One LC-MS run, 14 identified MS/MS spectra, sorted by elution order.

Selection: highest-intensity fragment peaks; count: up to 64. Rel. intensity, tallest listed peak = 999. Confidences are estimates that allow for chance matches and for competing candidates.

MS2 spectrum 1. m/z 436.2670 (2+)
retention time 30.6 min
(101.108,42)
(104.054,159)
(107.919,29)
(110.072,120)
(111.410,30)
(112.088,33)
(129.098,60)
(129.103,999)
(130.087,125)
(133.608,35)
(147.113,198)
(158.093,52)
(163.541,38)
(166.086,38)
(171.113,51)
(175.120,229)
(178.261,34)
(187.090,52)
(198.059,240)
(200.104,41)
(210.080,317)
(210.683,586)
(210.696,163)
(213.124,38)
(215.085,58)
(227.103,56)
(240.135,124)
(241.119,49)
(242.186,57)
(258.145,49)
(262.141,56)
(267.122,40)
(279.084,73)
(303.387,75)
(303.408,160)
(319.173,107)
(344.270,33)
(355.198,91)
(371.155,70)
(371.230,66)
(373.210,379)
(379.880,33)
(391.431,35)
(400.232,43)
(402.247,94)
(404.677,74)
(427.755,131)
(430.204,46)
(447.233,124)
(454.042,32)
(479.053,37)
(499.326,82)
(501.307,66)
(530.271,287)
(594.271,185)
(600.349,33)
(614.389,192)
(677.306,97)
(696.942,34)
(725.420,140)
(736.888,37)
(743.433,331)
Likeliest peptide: KELKPEK (near certain)
What each peak is: 147.113 is y1+ +K; 373.210 is y3+ +PE; 501.307 is y4+ +K; 614.389 is y5+ +L; 743.433 is y6+ +E; 258.145 is b2+ +KE; 371.230 is b3+ +L; 499.326 is b4+ +K; 725.420 is b6+ +PE; 129.103 is y1-H2O+; 130.087 is y1-NH3+; 355.198 is y3-H2O+; 240.135 is b2-H2O+; 241.119 is b2-NH3+; 101.108 is a1+; 427.755 is parent-NH3++

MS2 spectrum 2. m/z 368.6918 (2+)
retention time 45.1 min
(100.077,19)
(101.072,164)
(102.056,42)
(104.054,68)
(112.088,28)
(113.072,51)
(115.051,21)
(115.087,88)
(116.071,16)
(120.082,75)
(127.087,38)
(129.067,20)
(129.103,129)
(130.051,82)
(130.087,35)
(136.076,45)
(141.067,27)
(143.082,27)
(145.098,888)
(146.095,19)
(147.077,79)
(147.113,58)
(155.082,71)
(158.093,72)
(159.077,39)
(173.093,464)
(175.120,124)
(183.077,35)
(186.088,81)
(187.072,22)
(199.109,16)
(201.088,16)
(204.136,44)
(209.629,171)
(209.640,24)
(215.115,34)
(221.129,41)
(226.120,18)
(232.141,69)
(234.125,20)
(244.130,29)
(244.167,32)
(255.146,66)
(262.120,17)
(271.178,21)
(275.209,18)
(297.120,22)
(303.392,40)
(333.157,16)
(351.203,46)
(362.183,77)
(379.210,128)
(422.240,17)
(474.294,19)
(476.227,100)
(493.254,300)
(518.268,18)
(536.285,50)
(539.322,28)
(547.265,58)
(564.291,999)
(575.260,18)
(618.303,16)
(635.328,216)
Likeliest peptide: TAANFGR (near certain)
What each peak is: 175.120 is y1+ +R; 232.141 is y2+ +G; 379.210 is y3+ +F; 493.254 is y4+ +N; 564.291 is y5+ +A; 635.328 is y6+ +A; 173.093 is b2+ +TA; 244.130 is b3+ +A; 158.093 is y1-NH3+; 215.115 is y2-NH3+; 362.183 is y3-NH3+; 476.227 is y4-NH3+; 547.265 is y5-NH3+; 618.303 is y6-NH3+; 155.082 is b2-H2O+; 226.120 is b3-H2O+; 145.098 is a2+; 115.087 is internal AA-CO; 143.082 is internal AA; 186.088 is internal AN; 234.125 is internal NF-CO; 262.120 is internal NF; 333.157 is internal ANF; 112.088 is immonium R-NH3; 120.082 is immonium F

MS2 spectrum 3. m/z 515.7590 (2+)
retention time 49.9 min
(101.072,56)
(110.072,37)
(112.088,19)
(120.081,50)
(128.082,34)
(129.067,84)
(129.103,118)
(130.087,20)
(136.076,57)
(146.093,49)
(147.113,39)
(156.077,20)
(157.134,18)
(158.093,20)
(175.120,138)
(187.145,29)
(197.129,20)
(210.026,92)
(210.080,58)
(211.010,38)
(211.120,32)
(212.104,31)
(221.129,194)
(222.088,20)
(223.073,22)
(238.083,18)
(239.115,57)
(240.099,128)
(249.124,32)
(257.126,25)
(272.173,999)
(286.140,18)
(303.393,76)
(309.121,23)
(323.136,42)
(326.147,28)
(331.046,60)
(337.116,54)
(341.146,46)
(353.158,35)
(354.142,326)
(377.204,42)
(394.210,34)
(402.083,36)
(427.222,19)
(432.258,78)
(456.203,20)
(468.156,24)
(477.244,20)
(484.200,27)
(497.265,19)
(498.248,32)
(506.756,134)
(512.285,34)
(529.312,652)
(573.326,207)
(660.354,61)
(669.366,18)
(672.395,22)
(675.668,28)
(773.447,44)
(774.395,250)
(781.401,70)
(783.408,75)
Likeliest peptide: QQNMPGTVR (near certain)
What each peak is: 175.120 is y1+ +R; 432.258 is y4+ +GTV; 529.312 is y5+ +P; 660.354 is y6+ +M; 774.395 is y7+ +N; 257.126 is b2+ +QQ; 158.093 is y1-NH3+; 512.285 is y5-NH3+; 239.115 is b2-H2O+; 240.099 is b2-NH3+; 353.158 is b3-H2O+; 354.142 is b3-NH3+; 484.200 is b4-H2O+; 101.072 is a1+; 506.756 is parent-H2O++; 112.088 is immonium R-NH3
Likely co-fragmented peptide: EQTVPVTEK, charge 2, m/z 515.78; its peaks: 147.113 is y1+; 377.204 is y3+; 573.326 is y5+; 672.395 is y6+; 773.447 is y7+

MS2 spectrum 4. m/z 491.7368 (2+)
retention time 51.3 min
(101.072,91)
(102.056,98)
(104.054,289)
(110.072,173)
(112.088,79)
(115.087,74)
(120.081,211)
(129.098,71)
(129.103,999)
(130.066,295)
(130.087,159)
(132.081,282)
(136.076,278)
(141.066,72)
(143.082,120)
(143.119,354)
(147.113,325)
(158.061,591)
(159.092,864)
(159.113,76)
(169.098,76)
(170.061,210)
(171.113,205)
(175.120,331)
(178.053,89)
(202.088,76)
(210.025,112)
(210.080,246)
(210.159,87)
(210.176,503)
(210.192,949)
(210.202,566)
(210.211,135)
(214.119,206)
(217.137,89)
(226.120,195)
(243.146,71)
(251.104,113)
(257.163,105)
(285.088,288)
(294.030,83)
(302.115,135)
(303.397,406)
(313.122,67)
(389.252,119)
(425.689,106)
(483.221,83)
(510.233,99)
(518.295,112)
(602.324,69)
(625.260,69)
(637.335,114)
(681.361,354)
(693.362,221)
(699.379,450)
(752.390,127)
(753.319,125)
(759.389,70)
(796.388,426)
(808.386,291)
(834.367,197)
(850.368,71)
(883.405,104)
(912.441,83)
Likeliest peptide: WDYENKK (near certain)
What each peak is: 147.113 is y1+ +K; 389.252 is y3+ +NK; 518.295 is y4+ +E; 681.361 is y5+ +Y; 796.388 is y6+ +D; 302.115 is b2+ +WD; 129.103 is y1-H2O+; 130.087 is y1-NH3+; 483.221 is parent-NH3++; 102.056 is immonium E; 136.076 is immonium Y; 159.092 is immonium W

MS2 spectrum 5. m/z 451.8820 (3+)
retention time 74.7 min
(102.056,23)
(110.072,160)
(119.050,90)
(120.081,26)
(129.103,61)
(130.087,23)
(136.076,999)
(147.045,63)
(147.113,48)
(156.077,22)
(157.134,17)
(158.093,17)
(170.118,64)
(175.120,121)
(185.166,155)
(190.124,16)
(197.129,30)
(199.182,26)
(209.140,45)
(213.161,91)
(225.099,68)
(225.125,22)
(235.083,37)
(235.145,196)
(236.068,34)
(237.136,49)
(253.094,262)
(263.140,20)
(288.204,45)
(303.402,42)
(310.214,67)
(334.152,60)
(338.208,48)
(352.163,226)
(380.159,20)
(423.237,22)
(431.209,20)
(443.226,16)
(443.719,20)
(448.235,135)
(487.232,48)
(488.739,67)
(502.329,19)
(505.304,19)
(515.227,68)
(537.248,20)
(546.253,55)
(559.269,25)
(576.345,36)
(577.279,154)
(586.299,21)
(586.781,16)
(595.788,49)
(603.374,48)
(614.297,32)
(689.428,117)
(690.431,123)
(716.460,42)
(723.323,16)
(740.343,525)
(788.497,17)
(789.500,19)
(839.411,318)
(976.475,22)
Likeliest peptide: YVDHVYEC[Carbamidomethyl]LR (near certain)
What each peak is: 175.120 is y1+ +R; 288.204 is y2+ +L; 448.235 is y3+ +C[Carbamidomethyl]; 577.279 is y4+ +E; 740.343 is y5+ +Y; 839.411 is y6+ +V; 976.475 is y7+ +H; 488.739 is y7++; 546.253 is y8++ +D; 595.788 is y9++ +V; 263.140 is b2+ +YV; 515.227 is b4+ +DH; 614.297 is b5+ +V; 158.093 is y1-NH3+; 431.209 is y3-NH3+; 559.269 is y4-H2O+; 723.323 is y5-NH3+; 537.248 is y8-H2O++; 586.781 is y9-H2O++; 235.145 is a2+; 487.232 is a4+; 586.299 is a5+; 209.140 is internal HV-CO; 225.099 is internal DH-CO; 237.136 is internal HV; 253.094 is internal DH; 352.163 is internal VDH; 102.056 is immonium E; 110.072 is immonium H; 136.076 is immonium Y

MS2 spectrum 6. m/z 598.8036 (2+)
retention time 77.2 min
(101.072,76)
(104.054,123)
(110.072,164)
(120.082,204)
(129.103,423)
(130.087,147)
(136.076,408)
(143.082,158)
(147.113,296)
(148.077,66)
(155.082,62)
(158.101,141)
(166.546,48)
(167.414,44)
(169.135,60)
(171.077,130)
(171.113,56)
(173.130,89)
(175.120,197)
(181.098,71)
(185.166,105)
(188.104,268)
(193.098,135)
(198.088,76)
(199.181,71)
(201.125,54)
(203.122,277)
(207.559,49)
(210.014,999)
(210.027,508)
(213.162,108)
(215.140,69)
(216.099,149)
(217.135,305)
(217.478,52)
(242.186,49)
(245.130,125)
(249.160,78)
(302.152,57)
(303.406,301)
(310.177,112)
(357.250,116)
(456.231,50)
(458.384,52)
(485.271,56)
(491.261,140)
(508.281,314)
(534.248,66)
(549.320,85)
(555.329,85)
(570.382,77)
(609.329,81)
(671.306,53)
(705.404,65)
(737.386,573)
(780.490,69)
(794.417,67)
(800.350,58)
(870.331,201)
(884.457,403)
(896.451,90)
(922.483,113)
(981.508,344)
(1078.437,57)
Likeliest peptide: NTPFGATPTYK (near certain)
What each peak is: 147.113 is y1+ +K; 310.177 is y2+ +Y; 508.281 is y4+ +PT; 609.329 is y5+ +T; 737.386 is y7+ +GA; 884.457 is y8+ +F; 981.508 is y9+ +P; 491.261 is y9++; 216.099 is b2+ +NT; 129.103 is y1-H2O+; 130.087 is y1-NH3+; 198.088 is b2-H2O+; 188.104 is a2+; 302.152 is internal PFG; 120.082 is immonium F; 136.076 is immonium Y

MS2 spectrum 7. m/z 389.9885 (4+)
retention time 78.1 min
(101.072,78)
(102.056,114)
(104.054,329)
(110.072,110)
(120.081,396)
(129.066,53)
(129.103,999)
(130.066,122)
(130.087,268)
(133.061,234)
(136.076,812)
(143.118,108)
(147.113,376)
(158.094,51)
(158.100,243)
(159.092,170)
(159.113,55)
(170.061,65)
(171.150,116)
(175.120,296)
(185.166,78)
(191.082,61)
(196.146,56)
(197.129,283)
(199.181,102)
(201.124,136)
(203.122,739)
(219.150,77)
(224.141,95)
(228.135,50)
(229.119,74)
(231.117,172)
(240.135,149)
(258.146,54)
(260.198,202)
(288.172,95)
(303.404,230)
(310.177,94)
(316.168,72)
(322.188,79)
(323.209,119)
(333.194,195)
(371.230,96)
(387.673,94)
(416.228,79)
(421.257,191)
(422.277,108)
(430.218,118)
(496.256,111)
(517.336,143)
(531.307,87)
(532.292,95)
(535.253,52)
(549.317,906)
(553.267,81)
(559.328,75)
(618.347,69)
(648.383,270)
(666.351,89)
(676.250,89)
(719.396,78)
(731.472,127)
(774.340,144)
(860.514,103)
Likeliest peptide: QLVVEKETIKELK (near certain)
What each peak is: 147.113 is y1+ +K; 260.198 is y2+ +L; 517.336 is y4+ +KE; 731.472 is y6+ +TI; 860.514 is y7+ +E; 559.328 is y9++ +EK; 129.103 is y1-H2O+; 130.087 is y1-NH3+; 371.230 is y3-H2O+; 224.141 is b2-H2O+; 323.209 is b3-H2O+; 422.277 is b4-H2O+; 101.072 is a1+; 102.056 is immonium E

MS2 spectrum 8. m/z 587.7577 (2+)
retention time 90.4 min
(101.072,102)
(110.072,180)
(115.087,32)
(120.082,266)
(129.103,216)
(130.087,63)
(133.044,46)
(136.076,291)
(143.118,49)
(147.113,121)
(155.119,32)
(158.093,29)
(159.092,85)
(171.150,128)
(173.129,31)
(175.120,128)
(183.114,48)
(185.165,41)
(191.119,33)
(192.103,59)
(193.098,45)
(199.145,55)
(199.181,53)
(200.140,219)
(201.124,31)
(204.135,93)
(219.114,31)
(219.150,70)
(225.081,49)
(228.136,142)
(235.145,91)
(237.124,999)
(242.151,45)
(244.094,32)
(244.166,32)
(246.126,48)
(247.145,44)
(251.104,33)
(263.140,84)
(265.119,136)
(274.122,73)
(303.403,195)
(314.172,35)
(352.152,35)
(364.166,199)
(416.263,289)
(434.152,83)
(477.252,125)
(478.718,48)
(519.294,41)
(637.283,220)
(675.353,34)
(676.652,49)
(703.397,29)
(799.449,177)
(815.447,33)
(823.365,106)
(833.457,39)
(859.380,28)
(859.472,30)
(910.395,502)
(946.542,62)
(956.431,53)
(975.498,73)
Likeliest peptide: TYSWC[Carbamidomethyl]LC[Carbamidomethyl]GK (near certain)
What each peak is: 147.113 is y1+ +K; 204.135 is y2+ +G; 364.166 is y3+ +C[Carbamidomethyl]; 477.252 is y4+ +L; 637.283 is y5+ +C[Carbamidomethyl]; 823.365 is y6+ +W; 910.395 is y7+ +S; 265.119 is b2+ +TY; 352.152 is b3+ +S; 129.103 is y1-H2O+; 130.087 is y1-NH3+; 237.124 is a2+; 246.126 is internal SW-CO; 251.104 is internal YS; 274.122 is internal SW; 434.152 is internal SWC[Carbamidomethyl]; 133.044 is immonium C(cam); 136.076 is immonium Y; 159.092 is immonium W

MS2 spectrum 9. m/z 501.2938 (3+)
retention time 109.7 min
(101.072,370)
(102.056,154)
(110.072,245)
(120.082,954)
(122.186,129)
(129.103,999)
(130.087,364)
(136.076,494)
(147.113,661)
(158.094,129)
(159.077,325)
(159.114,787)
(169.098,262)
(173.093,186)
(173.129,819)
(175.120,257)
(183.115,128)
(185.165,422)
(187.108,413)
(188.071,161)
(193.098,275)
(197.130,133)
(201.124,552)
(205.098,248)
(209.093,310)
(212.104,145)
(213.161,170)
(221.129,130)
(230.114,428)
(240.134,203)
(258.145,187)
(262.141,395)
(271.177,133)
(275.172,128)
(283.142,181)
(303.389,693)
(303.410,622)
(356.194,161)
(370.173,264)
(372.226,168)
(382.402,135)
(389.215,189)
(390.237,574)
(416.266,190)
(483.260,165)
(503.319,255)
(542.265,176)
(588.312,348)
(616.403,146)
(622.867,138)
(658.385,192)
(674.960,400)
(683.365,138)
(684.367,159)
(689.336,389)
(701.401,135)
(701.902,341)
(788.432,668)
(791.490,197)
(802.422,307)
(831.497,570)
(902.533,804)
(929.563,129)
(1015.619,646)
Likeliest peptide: VSATQLASQLIKDK (near certain)
What each peak is: 147.113 is y1+ +K; 262.141 is y2+ +D; 390.237 is y3+ +K; 503.319 is y4+ +I; 616.403 is y5+ +L; 831.497 is y7+ +SQ; 902.533 is y8+ +A; 1015.619 is y9+ +L; 622.867 is y11++ +TQ; 658.385 is y12++ +A; 701.902 is y13++ +S; 187.108 is b2+ +VS; 258.145 is b3+ +A; 129.103 is y1-H2O+; 130.087 is y1-NH3+; 372.226 is y3-H2O+; 169.098 is b2-H2O+; 240.134 is b3-H2O+; 159.114 is a2+; 101.072 is immonium Q

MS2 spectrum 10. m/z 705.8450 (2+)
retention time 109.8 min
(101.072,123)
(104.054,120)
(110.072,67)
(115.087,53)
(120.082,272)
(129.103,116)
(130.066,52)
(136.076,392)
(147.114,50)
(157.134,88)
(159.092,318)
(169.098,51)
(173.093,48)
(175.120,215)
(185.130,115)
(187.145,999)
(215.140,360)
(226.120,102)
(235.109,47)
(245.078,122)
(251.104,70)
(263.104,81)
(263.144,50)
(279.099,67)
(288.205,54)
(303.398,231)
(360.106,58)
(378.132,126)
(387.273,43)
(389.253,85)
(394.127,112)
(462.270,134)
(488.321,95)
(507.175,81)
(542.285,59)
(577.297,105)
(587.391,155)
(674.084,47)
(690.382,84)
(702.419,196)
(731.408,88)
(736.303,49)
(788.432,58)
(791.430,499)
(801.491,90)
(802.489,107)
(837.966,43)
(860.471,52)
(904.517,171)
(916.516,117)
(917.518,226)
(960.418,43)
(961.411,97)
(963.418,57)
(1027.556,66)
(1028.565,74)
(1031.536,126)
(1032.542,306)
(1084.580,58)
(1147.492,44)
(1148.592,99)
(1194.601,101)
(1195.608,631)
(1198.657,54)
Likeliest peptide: FDDEITLDSLSR (near certain)
What each peak is: 175.120 is y1+ +R; 462.270 is y4+ +SLS; 577.297 is y5+ +D; 690.382 is y6+ +L; 791.430 is y7+ +T; 904.517 is y8+ +I; 1148.592 is y10+ +DE; 263.104 is b2+ +FD; 378.132 is b3+ +D; 507.175 is b4+ +E; 235.109 is a2+; 360.106 is internal DDE; 120.082 is immonium F
Likely co-fragmented peptide: TLYDDVDVVTIR, charge 2, m/z 704.87; its peaks: 215.140 is b2+; 288.205 is y2+; 389.253 is y3+; 488.321 is y4+; 587.391 is y5+; 702.419 is y6+; 801.491 is y7+; 916.516 is y8+; 1031.536 is y9+; 1194.601 is y10+

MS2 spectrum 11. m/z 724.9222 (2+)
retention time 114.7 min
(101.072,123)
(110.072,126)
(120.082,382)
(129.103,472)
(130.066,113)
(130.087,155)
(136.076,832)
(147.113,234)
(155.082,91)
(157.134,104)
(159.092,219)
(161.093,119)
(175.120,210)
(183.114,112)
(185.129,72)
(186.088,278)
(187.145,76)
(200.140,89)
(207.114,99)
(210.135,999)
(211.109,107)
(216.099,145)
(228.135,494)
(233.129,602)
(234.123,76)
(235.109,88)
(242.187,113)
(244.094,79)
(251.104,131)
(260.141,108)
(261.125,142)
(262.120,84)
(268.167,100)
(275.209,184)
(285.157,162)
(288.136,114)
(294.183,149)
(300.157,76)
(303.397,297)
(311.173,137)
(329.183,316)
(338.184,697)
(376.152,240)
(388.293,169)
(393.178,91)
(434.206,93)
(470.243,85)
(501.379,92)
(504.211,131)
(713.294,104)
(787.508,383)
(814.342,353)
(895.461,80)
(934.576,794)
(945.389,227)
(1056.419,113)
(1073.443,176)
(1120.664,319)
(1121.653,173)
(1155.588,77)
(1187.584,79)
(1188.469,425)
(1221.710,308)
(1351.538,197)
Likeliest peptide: INTWFSQAILKK (near certain)
What each peak is: 147.113 is y1+ +K; 275.209 is y2+ +K; 388.293 is y3+ +L; 501.379 is y4+ +I; 787.508 is y7+ +SQA; 934.576 is y8+ +F; 1120.664 is y9+ +W; 1221.710 is y10+ +T; 228.135 is b2+ +IN; 329.183 is b3+ +T; 129.103 is y1-H2O+; 130.087 is y1-NH3+; 211.109 is b2-NH3+; 311.173 is b3-H2O+; 200.140 is a2+; 434.206 is internal FSQA; 101.072 is immonium Q; 120.082 is immonium F; 159.092 is immonium W

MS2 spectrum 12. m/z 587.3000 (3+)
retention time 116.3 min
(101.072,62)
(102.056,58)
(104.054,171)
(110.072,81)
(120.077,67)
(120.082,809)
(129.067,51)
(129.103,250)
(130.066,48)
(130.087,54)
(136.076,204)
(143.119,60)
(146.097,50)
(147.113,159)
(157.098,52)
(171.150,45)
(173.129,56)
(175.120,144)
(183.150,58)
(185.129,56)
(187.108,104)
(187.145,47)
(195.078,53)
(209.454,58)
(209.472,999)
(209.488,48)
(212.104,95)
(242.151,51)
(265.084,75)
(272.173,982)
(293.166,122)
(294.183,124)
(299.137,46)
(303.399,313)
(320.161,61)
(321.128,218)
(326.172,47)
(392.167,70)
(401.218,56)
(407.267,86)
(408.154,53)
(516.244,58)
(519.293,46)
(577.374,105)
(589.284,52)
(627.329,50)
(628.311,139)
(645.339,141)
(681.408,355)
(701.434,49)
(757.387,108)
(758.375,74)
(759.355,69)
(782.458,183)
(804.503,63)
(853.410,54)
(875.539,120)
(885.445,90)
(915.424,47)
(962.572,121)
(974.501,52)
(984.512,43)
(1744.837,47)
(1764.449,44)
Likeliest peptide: QLFANAMVGAGLAEDPR (near certain)
What each peak is: 175.120 is y1+ +R; 272.173 is y2+ +P; 516.244 is y4+ +ED; 757.387 is y7+ +GLA; 885.445 is y9+ +GA; 984.512 is y10+ +V; 242.151 is b2+ +QL; 645.339 is b6+; 627.329 is b6-H2O+; 628.311 is b6-NH3+; 758.375 is b7-H2O+; 759.355 is b7-NH3+; 101.072 is a1+; 102.056 is immonium E; 104.054 is immonium M; 120.082 is immonium F

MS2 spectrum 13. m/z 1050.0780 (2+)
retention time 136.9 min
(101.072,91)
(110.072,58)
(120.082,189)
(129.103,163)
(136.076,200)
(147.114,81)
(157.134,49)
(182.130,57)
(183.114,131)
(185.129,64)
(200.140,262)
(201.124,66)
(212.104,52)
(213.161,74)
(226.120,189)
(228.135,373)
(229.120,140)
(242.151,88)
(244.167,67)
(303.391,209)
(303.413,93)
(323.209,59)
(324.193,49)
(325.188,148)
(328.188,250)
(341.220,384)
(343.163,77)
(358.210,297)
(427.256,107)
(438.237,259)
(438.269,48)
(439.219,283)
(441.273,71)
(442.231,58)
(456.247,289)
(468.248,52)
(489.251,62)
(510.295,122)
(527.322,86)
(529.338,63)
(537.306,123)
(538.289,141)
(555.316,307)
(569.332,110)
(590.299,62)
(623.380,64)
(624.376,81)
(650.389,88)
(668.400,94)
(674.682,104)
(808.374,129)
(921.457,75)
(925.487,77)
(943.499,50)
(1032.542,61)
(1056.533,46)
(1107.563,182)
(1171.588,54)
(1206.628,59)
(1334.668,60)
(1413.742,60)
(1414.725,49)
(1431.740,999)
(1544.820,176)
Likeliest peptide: QVLDVLPQVSVISMTMPNK (very likely)
What each peak is: 147.114 is y1+ +K; 358.210 is y3+ +PN; 489.251 is y4+ +M; 590.299 is y5+ +T; 808.374 is y7+ +SM; 921.457 is y8+ +I; 1107.563 is y10+ +SV; 1206.628 is y11+ +V; 1431.740 is y13+ +PQ; 1544.820 is y14+ +L; 228.135 is b2+ +QV; 341.220 is b3+ +L; 456.247 is b4+ +D; 555.316 is b5+ +V; 668.400 is b6+ +L; 129.103 is y1-H2O+; 1413.742 is y13-H2O+; 1414.725 is y13-NH3+; 323.209 is b3-H2O+; 324.193 is b3-NH3+; 438.237 is b4-H2O+; 439.219 is b4-NH3+; 537.306 is b5-H2O+; 538.289 is b5-NH3+; 650.389 is b6-H2O+; 101.072 is a1+; 200.140 is a2+; 527.322 is a5+; 183.114 is internal IS-H2O; 201.124 is internal IS; 212.104 is internal PN; 213.161 is internal VL; 226.120 is internal PQ; 229.120 is internal LD; 325.188 is internal PQV; 328.188 is internal VLD; 427.256 is internal VLDV; 441.273 is internal LDVL; 624.376 is internal PQVSVI

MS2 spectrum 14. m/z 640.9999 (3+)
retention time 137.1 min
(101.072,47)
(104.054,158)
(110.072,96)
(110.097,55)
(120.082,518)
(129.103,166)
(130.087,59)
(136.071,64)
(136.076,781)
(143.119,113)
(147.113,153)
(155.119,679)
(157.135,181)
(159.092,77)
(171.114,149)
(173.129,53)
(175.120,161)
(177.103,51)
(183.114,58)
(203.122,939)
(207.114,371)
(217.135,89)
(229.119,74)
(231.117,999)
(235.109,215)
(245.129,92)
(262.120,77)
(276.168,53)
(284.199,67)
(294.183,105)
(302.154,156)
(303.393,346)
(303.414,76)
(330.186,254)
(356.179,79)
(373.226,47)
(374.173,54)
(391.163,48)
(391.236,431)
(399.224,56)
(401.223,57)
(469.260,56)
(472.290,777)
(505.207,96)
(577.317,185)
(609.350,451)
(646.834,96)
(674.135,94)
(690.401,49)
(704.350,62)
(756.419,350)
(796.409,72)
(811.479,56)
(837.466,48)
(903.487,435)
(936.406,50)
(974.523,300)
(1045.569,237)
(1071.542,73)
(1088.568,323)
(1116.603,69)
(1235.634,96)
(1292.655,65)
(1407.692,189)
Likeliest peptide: VMVAIDGFNAFFHPVTR (near certain)
What each peak is: 175.120 is y1+ +R; 276.168 is y2+ +T; 472.290 is y4+ +PV; 609.350 is y5+ +H; 756.419 is y6+ +F; 903.487 is y7+ +F; 974.523 is y8+ +A; 1088.568 is y9+ +N; 1235.634 is y10+ +F; 1292.655 is y11+ +G; 646.834 is y11++; 1407.692 is y12+ +D; 704.350 is y12++; 796.409 is y14++ +AI; 231.117 is b2+ +VM; 330.186 is b3+ +V; 401.223 is b4+ +A; 1071.542 is y9-NH3+; 203.122 is a2+; 373.226 is a4+; 143.119 is internal VA-CO; 171.114 is internal VA; 229.119 is internal ID; 262.120 is internal FN; 284.199 is internal VAI; 302.154 is internal MVA; 399.224 is internal VAID; 104.054 is immonium M; 110.072 is immonium H; 120.082 is immonium F

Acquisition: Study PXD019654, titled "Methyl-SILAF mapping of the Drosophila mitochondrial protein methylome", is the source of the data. Organism(s): Drosophila melanogaster. Protease: trypsin. Method used for fragmentation: HCD.